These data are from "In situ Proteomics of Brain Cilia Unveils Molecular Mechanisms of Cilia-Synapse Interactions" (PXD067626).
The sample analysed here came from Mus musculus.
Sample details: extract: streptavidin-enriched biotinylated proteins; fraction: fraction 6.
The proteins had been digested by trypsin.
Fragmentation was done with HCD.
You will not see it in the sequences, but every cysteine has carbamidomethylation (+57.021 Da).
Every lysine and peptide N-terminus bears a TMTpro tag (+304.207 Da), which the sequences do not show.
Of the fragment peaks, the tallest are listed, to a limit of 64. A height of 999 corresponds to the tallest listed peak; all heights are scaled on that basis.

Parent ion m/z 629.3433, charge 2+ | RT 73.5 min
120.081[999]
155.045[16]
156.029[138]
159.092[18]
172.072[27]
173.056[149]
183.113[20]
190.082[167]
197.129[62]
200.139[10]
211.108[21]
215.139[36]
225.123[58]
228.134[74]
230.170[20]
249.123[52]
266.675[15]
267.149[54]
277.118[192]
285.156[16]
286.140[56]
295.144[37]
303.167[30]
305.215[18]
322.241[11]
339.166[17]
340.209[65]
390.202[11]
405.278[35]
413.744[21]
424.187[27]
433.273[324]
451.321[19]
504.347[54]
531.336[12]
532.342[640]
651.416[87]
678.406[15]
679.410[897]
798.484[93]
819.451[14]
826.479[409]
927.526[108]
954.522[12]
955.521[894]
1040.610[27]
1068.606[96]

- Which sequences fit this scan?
  QVFFELNG, 99%

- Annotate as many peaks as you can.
  190.082 y2 | 303.167 y3 | 433.273 b1 | 532.342 b2 | 679.410 b3 | 826.479 b4 | 955.521 b5 | 1068.606 b6 | 172.072 y2-H2O | 173.056 y2-NH3 | 285.156 y3-H2O | 286.140 y3-NH3 | 405.278 a1 | 504.347 a2 | 651.416 a3 | 798.484 a4 | 927.526 a5 | 1040.610 a6 | 200.139 LN-CO internal | 228.134 LN internal | 249.123 FE-CO internal | 267.149 FF-CO internal | 277.118 FE internal | 295.144 FF internal | 390.202 FEL internal | 424.187 FFE internal | 120.081 immonium F | 305.215 tag ion

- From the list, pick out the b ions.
  b1, b2, b3, b4, b5 and b6.

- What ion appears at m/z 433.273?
  That peak, m/z 433.273, is b1: the first residue (Q), charge 1+.

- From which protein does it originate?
  Pyruvate carboxylase, mitochondrial (Pc, Q05920), residues 1075 to 1082 (not unique: other genes encoding it, 1).

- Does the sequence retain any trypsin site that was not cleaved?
  None present.